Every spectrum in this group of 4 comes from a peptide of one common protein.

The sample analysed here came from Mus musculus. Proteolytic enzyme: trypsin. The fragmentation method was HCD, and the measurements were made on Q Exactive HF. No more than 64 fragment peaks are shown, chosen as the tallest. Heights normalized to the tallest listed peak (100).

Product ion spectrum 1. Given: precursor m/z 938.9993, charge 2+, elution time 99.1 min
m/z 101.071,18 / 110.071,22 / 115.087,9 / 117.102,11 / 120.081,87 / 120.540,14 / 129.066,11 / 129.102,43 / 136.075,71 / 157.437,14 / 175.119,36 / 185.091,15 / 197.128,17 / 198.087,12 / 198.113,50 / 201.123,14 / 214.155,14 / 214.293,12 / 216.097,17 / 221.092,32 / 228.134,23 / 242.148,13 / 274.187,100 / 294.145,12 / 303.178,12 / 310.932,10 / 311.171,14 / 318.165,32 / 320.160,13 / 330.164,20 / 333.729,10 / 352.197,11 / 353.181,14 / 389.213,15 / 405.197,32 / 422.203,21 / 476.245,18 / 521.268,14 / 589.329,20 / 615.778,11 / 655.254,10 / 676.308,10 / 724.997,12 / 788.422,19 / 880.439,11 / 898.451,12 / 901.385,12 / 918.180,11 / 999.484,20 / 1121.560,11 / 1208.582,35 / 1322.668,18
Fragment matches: y_1 at 175.119; y_2 at 274.187; y_3 at 389.213; y_4 at 476.245; y_5 at 589.329; y_7 at 788.422; y_10 at 1121.560; y_11 at 1208.582; b_2 at 242.148; b_3-H2O at 352.197; b_3-NH3 at 353.181; a_1 at 101.071; a_2 at 214.155; imm F at 120.081
Rank 1: QIQSVISGFEAQLSDVR
Confidence: 90%

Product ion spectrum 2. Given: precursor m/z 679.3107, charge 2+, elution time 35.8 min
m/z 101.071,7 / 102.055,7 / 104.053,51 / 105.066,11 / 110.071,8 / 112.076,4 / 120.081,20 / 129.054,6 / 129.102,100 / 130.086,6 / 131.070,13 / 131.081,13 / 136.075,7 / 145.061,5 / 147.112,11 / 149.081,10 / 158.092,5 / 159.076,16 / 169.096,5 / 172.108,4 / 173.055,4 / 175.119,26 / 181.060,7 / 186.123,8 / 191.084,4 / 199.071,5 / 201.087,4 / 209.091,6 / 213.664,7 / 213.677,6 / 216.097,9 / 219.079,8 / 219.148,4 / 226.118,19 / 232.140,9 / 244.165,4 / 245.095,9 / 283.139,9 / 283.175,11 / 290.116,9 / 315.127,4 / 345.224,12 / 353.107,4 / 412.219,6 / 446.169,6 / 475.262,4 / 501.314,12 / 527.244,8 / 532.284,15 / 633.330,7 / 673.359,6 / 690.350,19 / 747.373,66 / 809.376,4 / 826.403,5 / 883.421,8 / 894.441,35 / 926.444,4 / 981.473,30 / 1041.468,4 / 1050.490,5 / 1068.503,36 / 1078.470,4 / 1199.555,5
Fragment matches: y_1 at 175.119; y_5 at 475.262; y_6 at 532.284; y_7 at 633.330; y_8 at 690.350; y_9 at 747.373; y_10 at 894.441; y_11 at 981.473; y_12 at 1068.503; y_13 at 1199.555; b_2 at 159.076; b_3 at 290.116; y_1-NH3 at 158.092; y_12-H2O at 1050.490; b_5-H2O at 446.169; a_2 at 131.081; GS internal at 145.061; MS-CO internal at 191.084; GGT internal at 216.097; MS internal at 219.079; imm M at 104.053; imm F at 120.081
Rank 1: SAMSSFGGTGGGSVR
Confidence: 99%

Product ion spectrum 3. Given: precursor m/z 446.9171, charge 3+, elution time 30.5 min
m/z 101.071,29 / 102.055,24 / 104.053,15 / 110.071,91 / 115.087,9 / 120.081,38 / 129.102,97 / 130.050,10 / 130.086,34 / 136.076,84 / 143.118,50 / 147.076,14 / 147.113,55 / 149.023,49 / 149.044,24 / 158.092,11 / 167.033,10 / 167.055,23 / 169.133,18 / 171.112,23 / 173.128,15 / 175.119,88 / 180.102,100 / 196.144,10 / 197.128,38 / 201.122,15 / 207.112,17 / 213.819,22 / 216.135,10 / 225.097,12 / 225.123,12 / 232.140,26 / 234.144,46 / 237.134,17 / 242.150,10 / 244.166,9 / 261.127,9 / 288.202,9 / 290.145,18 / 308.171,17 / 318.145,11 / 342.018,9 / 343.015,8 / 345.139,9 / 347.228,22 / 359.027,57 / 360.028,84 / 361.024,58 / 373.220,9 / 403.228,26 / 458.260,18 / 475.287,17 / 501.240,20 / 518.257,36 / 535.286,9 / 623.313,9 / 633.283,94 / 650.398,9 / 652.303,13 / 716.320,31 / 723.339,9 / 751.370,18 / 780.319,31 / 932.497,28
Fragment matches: y_1 at 147.113; y_2 at 234.144; y_3 at 347.228; y_4 at 475.287; y_8 at 932.497; y_9 2+ at 535.286; b_2 at 171.112; b_6 at 623.313; b_7 at 751.370; y_1-H2O at 129.102; y_1-NH3 at 130.086; y_2-H2O at 216.135; y_4-NH3 at 458.260; a_2 at 143.118; AVH internal at 308.171; SEQ internal at 345.139; imm Q at 101.071; imm E at 102.055; imm H at 110.071
Rank 1: VAVHSEQIQISK
Confidence: 99%

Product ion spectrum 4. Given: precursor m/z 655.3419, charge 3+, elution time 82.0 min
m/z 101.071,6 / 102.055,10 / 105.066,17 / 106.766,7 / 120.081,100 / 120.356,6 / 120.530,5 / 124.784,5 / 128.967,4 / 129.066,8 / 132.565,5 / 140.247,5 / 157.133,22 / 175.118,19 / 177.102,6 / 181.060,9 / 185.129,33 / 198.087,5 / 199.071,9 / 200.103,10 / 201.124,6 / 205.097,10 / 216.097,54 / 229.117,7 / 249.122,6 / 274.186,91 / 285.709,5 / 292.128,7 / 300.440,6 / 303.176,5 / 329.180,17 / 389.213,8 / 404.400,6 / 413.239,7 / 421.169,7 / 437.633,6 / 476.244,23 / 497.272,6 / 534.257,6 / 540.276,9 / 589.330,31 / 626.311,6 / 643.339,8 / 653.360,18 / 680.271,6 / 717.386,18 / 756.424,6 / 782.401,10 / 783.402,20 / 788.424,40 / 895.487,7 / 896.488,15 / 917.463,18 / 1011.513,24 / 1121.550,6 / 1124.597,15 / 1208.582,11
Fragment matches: y_1 at 175.118; y_2 at 274.186; y_3 at 389.213; y_4 at 476.244; y_5 at 589.330; y_6 at 717.386; y_7 at 788.424; y_8 at 917.463; y_10 at 1121.550; y_11 at 1208.582; b_2 at 216.097; b_3 at 329.180; b_6 at 643.339; b_7 at 756.424; b_2-H2O at 198.087; b_2-NH3 at 199.071; b_6-NH3 at 626.311; GF-CO internal at 177.102; AQ internal at 200.103; IS internal at 201.124; GF internal at 205.097; SGF internal at 292.128; SGFE internal at 421.169; imm Q at 101.071; imm E at 102.055; imm F at 120.081
Rank 1: SQIQSVISGFEAQLSDVR
Confidence: 99%

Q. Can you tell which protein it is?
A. Keratin, type I cytoskeletal 19 (Krt19, P19001).

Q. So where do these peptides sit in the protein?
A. SAMSSFGGTGGGSVR (10-24), VAVHSEQIQISK (285-296), SQIQSVISGFEAQLSDVR (339-356), QIQSVISGFEAQLSDVR (340-356).

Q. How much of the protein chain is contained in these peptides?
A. 45 out of 403 residues (11%).